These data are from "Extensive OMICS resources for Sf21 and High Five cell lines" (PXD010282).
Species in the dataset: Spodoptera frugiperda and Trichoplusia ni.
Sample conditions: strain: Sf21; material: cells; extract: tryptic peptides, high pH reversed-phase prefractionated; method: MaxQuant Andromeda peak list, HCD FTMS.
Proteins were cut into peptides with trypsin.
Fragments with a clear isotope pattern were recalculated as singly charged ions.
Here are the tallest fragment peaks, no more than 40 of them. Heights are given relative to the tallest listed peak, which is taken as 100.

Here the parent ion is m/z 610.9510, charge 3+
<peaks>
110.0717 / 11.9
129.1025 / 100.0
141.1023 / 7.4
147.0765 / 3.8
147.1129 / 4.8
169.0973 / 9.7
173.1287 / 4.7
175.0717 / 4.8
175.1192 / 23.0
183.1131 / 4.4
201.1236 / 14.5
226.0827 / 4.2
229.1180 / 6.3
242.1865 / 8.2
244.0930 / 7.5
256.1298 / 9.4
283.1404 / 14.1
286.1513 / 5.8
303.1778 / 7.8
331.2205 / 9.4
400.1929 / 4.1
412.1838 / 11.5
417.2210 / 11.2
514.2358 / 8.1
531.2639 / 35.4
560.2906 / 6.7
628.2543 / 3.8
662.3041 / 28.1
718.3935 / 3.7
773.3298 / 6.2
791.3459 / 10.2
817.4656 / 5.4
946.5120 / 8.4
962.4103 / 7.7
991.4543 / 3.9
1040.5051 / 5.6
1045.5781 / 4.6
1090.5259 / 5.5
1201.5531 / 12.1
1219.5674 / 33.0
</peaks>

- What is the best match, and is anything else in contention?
  IKPANESEGNEMNNQR - 98%

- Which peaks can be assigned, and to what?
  {"531.2639": "y4", "662.3041": "y5", "175.1192": "y1", "283.1404": "int PAN", "412.1838": "int PANE", "417.2210": "y3", "791.3459": "y6", "242.1865": "b2", "514.2358": "y4-NH3", "303.1778": "y2", "962.4103": "y8", "773.3298": "y6-H2O", "286.1513": "y2-NH3", "1040.5051": "b10", "400.1929": "y3-NH3", "628.2543": "int PANESE"}